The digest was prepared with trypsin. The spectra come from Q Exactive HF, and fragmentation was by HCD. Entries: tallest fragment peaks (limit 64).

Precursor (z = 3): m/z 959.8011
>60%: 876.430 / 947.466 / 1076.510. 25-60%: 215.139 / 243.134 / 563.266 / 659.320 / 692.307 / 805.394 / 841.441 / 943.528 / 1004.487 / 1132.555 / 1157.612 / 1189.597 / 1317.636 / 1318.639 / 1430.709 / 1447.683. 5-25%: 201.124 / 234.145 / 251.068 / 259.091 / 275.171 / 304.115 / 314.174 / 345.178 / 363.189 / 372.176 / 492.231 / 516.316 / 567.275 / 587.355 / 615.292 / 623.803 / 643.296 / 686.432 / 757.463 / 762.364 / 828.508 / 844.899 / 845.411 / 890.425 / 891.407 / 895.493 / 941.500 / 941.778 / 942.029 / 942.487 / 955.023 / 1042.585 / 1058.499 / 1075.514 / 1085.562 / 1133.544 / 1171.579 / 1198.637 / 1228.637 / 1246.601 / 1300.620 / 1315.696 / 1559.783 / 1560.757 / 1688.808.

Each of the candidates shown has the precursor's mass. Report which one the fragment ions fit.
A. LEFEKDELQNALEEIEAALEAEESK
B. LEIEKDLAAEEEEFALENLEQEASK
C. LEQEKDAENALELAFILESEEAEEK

A, i.e. LEFEKDELQNALEEIEAALEAEESK. Series b and y, matched ions: 27 for A, 3 for B and 3 for C.

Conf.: near certain, 99%
Marked peaks: a2 = 215.14 | y2 = 234.15 | b2 = 243.13 | internal-EE = 259.09 | y3-H2O = 345.18 | y3 = 363.19 | internal-LEE = 372.18 | y4 = 492.23 | y5 = 563.27 | b10-NH3²⁺ = 615.29 | b10²⁺ = 623.80 | b11²⁺ = 659.32 | y6 = 692.31 | b6 = 762.36 | y7 = 805.39 | b14²⁺ = 844.90 | y8 = 876.43 | b7 = 891.41 | y9 = 947.47 | b8 = 1004.49 | y19²⁺ = 1058.50 | y10 = 1076.51 | b9 = 1132.56 | y11-H2O = 1171.58 | y11 = 1189.60 | b10 = 1246.60 | b11-NH3 = 1300.62 | b11 = 1317.64 | y12 = 1318.64 | b12 = 1430.71 | y13 = 1447.68 | b13 = 1559.78 | y14 = 1560.76 | b14 = 1688.81